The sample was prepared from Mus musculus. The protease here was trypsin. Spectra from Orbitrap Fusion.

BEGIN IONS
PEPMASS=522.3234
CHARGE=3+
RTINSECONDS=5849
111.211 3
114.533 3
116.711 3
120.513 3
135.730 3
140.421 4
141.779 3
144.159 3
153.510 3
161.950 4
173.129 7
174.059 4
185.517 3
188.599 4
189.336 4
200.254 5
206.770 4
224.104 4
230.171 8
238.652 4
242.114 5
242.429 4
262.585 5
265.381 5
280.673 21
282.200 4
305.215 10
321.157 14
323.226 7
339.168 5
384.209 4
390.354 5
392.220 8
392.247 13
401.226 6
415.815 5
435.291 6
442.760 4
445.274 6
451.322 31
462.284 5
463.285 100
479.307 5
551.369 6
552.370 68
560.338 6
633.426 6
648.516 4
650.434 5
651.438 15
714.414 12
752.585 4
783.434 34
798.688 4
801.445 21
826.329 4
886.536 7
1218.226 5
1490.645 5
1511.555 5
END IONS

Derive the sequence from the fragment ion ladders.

Given a precursor m/z of 522.3234 and a charge of 3+, the neutral mass equals 1563.948 Da.

y ions in order from the C-terminus, measured from water plus a proton (19.018):
y1 451.322: +432.304 = K(+304.21)
y2 552.370: +101.048 = T
y3 651.438: +99.068 = V
Whole peptide (MH+) minus the last y ion: 913.52 = an unassigned stretch

b-ion ladder, read starting at the N-terminus, from a single proton (1.007):
b1 392.247: +391.240 = S with the terminal +304.21
b2 463.285: +71.038 = A
b3 560.338: +97.053 = P
b5 714.414: +154.076 = maybe G + P; order not shown
b6 801.445: +87.031 = S

From b 801.445, y 651.438 and the neutral mass: 113.08 = L/I

Partial sequence: (+304.21)-SAP<gap 154.076>SLVTK(+304.21). L stands for leucine or isoleucine, which have the same mass.

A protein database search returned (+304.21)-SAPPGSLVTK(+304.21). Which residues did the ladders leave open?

154.076 = PG (calculated 154.074)
Peptide mass: 1563.948 Da (calculated).

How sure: firm
Peaks accounted for:
y1	451.322
y2	552.370
y3	651.438
b1	392.247
b2	463.285
b3	560.338
b5	714.414
b6	801.445
y3-H2O	633.426
b2-H2O	445.274
b6-H2O	783.434
a2	435.291
PGS-H2O internal	224.104
PGS internal	242.114
PPGS internal	339.168
intact tag	305.215